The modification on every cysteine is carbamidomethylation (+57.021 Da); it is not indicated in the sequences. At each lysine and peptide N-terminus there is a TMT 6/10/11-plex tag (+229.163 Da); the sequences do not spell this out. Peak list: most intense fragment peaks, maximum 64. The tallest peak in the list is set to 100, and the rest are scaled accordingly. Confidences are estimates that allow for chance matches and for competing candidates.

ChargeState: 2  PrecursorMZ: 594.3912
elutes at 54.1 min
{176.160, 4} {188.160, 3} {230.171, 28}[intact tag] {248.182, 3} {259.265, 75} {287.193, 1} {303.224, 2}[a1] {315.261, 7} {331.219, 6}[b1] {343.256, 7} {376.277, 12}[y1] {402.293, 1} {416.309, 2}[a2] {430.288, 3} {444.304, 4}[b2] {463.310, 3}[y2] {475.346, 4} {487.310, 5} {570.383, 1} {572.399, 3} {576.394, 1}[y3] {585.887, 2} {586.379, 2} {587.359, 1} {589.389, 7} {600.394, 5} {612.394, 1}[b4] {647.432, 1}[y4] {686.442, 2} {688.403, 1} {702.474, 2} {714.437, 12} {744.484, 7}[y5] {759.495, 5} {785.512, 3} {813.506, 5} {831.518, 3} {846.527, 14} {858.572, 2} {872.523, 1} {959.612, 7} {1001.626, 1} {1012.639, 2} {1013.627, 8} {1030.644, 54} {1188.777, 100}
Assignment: TLPALSK
Match confidence: strong
Modified residues: only the fixed ones; Monoisotopic mass: 1186.7691 Da; Cleavages seen: 6 of 6; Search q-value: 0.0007; Source protein: Uncharacterized protein YabN (yabN, P37556); Residues: 365-371; Organism: Bacillus subtilis

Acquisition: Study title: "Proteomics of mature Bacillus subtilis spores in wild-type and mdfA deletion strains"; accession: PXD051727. Derived from Bacillus subtilis PY79. Peptides were generated by digestion with trypsin. Acquisition was done on Orbitrap Fusion.